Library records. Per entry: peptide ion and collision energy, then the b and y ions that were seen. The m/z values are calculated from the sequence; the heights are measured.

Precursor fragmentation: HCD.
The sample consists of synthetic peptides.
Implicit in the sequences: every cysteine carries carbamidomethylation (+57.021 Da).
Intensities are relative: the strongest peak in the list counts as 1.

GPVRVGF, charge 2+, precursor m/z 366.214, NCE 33
155.081, 0.190 <b2>
166.086, 0.770 <y1>
205.629, 0.020 <b4^2>
223.108, 0.290 <y2>
254.150, 0.020 <b3>
255.163, 0.020 <b5^2>
283.674, 0.010 <b6^2>
337.703, 0.190 <y6^2>
410.251, 0.160 <b4>
478.277, 0.340 <y4>
509.319, 0.050 <b5>
566.341, 0.080 <b6>
577.346, 1.000 <y5>
674.398, 0.060 <y6>

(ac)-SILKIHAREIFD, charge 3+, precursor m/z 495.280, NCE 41
134.045, 0.590 <y1>
243.134, 0.300 <b2>
281.113, 0.360 <y2>
356.218, 0.200 <b3>
444.222, 0.580 <y7^2>
481.301, 0.510 <b8^2>
500.764, 0.050 <y8^2>
545.822, 0.380 <b9^2>
564.812, 0.140 <y9^2>
597.397, 0.130 <b5>
602.364, 0.040 <b10^2>
621.354, 0.140 <y10^2>
679.341, 0.200 <y5>
734.456, 0.040 <b6>
750.378, 0.790 <y6>
887.437, 1.000 <y7>
961.594, 0.110 <b8>
1000.521, 0.650 <y8>
1090.637, 0.050 <b9>
1128.616, 0.130 <y9>
1241.700, 0.030 <y10>

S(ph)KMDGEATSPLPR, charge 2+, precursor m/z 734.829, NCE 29
175.119, 0.050 <y1>
272.172, 0.170 <y2>
296.101, 0.060 <b2>
427.141, 0.050 <b3>
482.309, 0.200 <y4>
569.341, 0.220 <y5>
651.330, 0.120 <y12^2>
670.388, 0.270 <y6>
741.425, 0.380 <y7>
870.468, 0.080 <y8>
927.489, 0.450 <y9>
1042.516, 1.000 <y10>
1173.557, 0.550 <y11>

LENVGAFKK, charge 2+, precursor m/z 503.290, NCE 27
147.113, 0.100 <y1>
243.134, 0.540 <b2>
275.208, 0.070 <y2>
357.177, 0.270 <b3>
382.227, 0.150 <y7^2>
422.276, 0.060 <y3>
446.748, 0.170 <y8^2>
456.245, 0.060 <b4>
493.313, 0.040 <y4>
513.267, 0.010 <b5>
550.335, 0.600 <y5>
584.304, 0.020 <b6>
649.403, 0.200 <y6>
731.372, 0.020 <b7>
763.446, 1.000 <y7>
892.489, 0.280 <y8>

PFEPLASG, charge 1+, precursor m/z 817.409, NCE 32
163.071, 0.040 <y2>
234.108, 0.090 <y3>
245.128, 0.530 <b2>
347.193, 0.050 <y4>
374.171, 0.880 <b3>
444.245, 1.000 <y5>
471.224, 0.200 <b4>
573.288, 0.060 <y6>
584.308, 0.160 <b5>
655.345, 0.190 <b6>
742.377, 0.050 <b7>

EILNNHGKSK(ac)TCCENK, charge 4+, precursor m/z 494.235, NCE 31
147.113, 0.160 <y1>
243.134, 0.020 <b2>
261.156, 0.200 <y2>
390.198, 0.020 <y3>
464.212, 0.130 <y11^3>
491.210, 0.040 <y7^2>
502.226, 0.120 <y12^3>
540.240, 0.700 <y13^3>
550.229, 0.110 <y4>
571.928, 0.070 <b14^3>
577.935, 1.000 <y14^3>
582.312, 0.100 <b10^2>
695.814, 0.250 <y11^2>
710.260, 0.160 <y5>
752.835, 0.140 <y12^2>
809.857, 0.080 <y13^2>
811.307, 0.150 <y6>
1068.445, 0.030 <y8>
1253.561, 0.020 <y10>

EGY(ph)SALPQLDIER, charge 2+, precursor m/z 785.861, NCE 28
175.119, 0.040 <y1>
304.162, 0.030 <y2>
417.246, 0.030 <y3>
430.101, 0.030 <b3>
435.738, 0.030 <y7^2>
517.133, 0.010 <b4>
532.273, 0.030 <y4>
588.170, 0.080 <b5>
645.357, 0.030 <y5>
701.254, 0.060 <b6>
773.415, 0.010 <y6>
870.468, 1.000 <y7>
983.552, 0.130 <y8>
1054.589, 0.040 <y9>
1141.621, 0.060 <y10>